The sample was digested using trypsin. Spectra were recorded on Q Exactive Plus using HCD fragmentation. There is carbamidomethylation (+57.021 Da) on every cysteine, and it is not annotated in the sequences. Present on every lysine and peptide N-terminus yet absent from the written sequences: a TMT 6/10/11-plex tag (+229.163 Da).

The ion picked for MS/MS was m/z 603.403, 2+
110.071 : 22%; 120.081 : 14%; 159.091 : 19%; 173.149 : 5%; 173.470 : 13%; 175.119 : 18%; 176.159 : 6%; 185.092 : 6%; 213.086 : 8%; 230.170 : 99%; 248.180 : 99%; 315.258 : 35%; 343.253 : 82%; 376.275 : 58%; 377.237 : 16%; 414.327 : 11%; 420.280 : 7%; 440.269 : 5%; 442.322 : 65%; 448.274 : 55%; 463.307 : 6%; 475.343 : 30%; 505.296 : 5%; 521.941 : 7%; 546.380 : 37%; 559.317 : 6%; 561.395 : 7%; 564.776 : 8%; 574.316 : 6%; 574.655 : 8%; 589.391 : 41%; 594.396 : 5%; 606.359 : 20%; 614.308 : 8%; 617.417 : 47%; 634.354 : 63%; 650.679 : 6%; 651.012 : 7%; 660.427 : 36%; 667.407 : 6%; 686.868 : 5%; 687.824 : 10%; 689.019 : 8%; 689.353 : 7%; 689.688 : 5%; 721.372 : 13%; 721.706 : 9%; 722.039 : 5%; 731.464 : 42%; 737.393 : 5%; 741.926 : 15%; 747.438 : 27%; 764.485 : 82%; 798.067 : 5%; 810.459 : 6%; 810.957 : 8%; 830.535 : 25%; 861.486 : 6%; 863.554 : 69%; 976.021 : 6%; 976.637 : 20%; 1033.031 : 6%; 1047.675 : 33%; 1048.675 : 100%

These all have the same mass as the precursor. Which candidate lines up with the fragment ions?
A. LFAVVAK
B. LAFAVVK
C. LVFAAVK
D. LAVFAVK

Option C.

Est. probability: 99%
Ion assignments:
376.28 y1 +K
475.34 y2 +V
546.38 y3 +A
617.42 y4 +A
764.49 y5 +F
863.55 y6 +V
343.25 b1 +L
442.32 b2 +V
589.39 b3 +F
660.43 b4 +A
731.46 b5 +A
830.54 b6 +V
315.26 a1
414.33 a2
561.40 a3
594.40 precursor-H2O++
120.08 imm(F)
230.17 tag ion